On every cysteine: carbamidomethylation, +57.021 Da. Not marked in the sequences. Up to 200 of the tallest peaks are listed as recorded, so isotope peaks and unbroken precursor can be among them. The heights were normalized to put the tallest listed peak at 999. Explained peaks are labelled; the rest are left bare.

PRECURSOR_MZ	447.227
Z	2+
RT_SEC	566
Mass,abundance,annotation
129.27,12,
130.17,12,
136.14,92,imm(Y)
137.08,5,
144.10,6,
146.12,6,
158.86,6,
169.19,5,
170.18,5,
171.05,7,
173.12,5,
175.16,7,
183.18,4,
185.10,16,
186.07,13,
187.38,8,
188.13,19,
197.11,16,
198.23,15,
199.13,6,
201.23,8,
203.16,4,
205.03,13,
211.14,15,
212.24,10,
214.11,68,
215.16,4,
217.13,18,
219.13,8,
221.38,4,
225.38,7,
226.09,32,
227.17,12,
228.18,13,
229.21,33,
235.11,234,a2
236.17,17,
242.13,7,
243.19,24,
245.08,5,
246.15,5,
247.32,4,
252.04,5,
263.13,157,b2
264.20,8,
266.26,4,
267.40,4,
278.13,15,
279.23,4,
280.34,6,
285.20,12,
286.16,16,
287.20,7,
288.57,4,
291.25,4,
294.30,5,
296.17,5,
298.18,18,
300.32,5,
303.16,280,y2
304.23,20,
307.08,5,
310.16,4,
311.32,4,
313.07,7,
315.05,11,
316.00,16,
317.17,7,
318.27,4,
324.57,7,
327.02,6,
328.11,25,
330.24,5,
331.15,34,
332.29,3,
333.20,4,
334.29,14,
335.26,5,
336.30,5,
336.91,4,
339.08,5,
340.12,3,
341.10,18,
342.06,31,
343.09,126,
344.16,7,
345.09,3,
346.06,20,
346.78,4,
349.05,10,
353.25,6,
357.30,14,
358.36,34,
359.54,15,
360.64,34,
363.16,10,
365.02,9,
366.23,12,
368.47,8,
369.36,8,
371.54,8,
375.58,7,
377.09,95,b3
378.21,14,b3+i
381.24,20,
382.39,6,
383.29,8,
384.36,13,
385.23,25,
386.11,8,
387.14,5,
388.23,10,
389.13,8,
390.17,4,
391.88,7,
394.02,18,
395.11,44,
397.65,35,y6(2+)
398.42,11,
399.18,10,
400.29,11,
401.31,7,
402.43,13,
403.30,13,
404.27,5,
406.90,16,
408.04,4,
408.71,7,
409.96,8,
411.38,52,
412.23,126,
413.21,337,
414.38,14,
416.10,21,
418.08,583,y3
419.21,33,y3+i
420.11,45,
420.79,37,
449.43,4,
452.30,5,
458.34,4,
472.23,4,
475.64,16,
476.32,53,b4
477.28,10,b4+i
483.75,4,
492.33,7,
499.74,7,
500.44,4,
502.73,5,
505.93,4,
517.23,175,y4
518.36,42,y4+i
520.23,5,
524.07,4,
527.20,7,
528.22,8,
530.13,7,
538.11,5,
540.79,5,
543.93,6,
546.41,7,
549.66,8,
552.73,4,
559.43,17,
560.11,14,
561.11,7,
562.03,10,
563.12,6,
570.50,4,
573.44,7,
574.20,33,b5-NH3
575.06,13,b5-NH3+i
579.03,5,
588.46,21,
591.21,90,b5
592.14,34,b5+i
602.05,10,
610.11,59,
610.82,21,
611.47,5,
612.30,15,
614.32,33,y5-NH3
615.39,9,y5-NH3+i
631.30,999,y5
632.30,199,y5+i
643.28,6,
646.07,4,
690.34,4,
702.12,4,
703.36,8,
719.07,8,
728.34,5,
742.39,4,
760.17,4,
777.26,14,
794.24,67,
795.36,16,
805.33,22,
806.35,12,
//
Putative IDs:
- VYNVDQR, 99%
Mods: none | Formula: C38H60N12O13 | Intensity explained: 55% | Backbone bonds with an ion: 5 of 6 | Protein: Thrombospondin-1 (THBS1, P07996) | Position in protein: 816-822 | Organism: Homo sapiens | Neutral mass: 892.439 Da | Termini: one end was not made by the enzyme | Stretches of unproven order: Q6-R7

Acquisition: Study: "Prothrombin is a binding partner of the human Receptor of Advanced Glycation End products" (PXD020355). Sample organism: Homo sapiens. Conditions of this sample: material: plasma; extract: pull-down eluate, SDS-PAGE gel band, trypsin and chymotrypsin in-gel digest; fraction: gel spot 61. The proteins underwent trypsin digestion. Mass spectrometer LTQ Orbitrap, fragmentation CID. Fragment masses are of low resolution, good to about 0.5 m/z.